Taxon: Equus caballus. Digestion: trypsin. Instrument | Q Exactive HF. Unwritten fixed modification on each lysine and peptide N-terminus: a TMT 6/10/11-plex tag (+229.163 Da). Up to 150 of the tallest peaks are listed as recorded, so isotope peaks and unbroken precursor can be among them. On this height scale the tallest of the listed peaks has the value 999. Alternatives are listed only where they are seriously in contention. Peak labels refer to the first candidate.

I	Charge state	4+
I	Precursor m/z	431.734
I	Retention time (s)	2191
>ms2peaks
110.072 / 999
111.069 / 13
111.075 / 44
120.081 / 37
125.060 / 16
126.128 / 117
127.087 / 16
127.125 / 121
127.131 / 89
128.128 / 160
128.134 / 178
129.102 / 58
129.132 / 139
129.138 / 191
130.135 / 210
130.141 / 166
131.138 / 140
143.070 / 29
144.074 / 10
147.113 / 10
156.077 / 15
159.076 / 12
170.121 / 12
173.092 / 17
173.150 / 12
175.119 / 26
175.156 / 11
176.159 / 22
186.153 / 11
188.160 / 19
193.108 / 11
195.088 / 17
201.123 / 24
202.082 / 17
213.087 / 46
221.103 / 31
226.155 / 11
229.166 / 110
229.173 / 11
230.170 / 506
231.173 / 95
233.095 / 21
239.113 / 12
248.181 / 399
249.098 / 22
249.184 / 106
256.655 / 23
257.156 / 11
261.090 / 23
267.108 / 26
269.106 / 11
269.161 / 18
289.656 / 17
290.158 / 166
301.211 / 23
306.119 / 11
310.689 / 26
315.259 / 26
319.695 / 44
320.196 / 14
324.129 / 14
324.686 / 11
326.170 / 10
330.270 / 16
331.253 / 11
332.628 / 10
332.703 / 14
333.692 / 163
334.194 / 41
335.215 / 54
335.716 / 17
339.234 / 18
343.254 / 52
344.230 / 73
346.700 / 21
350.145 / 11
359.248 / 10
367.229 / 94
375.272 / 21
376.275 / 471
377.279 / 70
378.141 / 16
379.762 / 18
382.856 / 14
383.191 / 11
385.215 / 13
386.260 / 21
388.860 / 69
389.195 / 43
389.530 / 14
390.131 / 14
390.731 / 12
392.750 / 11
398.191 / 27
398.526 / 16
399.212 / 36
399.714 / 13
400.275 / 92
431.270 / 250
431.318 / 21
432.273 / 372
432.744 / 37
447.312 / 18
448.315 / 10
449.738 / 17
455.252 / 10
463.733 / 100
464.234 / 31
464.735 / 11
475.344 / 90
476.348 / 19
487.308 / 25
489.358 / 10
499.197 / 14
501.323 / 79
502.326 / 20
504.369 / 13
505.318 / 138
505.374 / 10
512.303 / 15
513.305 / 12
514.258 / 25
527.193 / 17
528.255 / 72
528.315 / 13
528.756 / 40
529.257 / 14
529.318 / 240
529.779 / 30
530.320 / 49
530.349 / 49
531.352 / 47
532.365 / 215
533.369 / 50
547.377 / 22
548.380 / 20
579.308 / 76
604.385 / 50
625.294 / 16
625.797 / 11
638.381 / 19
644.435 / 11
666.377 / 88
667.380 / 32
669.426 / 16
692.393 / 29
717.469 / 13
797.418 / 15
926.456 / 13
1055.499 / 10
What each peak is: 376.275 -> y1 +K | 475.344 -> y2 +V | 532.365 -> y3 +G | 669.426 -> y4 +H | 335.215 -> y4^2 | 529.779 -> y7^2 +MEE | 343.254 -> b1 +I | 400.275 -> b2 +G | 529.318 -> b3 +E | 666.377 -> b4 +H | 333.692 -> b4^2 | 797.418 -> b5 +M | 399.212 -> b5^2 | 926.456 -> b6 +E | 463.733 -> b6^2 | 1055.499 -> b7 +E | 528.255 -> b7^2 | 398.191 -> b8^3 +H | 625.294 -> b9^2 +G | 359.248 -> y1-NH3 | 390.731 -> y5-H2O^2 | 455.252 -> y6-H2O^2 | 324.686 -> b4-H2O^2 | 315.259 -> a1 | 501.323 -> a3 | 638.381 -> a4 | 195.088 -> int(HG) | 233.095 -> int(ME-CO) | 239.113 -> int(EH-CO) | 249.098 -> int(EH-H2O) | 261.090 -> int(ME) | 267.108 -> int(EH) | 269.106 -> int(HM) | 306.119 -> int(GEH-H2O) | 324.129 -> int(GEH) | 390.131 -> int(MEE) | 527.193 -> int(EHME) | 110.072 -> Imm-H | 230.170 -> whole tag | 126.128 -> reporter | 127.125 -> reporter | 127.131 -> reporter | 128.128 -> reporter | 128.134 -> reporter | 129.132 -> reporter | 129.138 -> reporter | 130.135 -> reporter | 130.141 -> reporter | 131.138 -> reporter | 111.075 -> Imm-H iso1 | 231.173 -> whole tag iso1 | 334.194 -> b4^2 iso1 | 335.716 -> y4^2 iso1 | 377.279 -> y1 iso1 | 398.526 -> b8^3 iso1 | 399.714 -> b5^2 iso1 | 464.234 -> b6^2 iso1 | 464.735 -> b6^2 iso2 | 476.348 -> y2 iso1 | 502.326 -> a3 iso1 | 528.756 -> b7^2 iso1 | 529.257 -> b7^2 iso2 | 530.320 -> b3 iso1 | 533.369 -> y3 iso1 | 625.797 -> b9^2 iso1 | 667.380 -> b4 iso1
Likeliest peptide: IGEHMEEHGVK 0.99
PTMs: only the fixed ones | Elemental formula: C69[13C]8H124N18[15N]2O22S | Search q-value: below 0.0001 | Observed mass: 1722.907 Da | Stretches of unproven order: none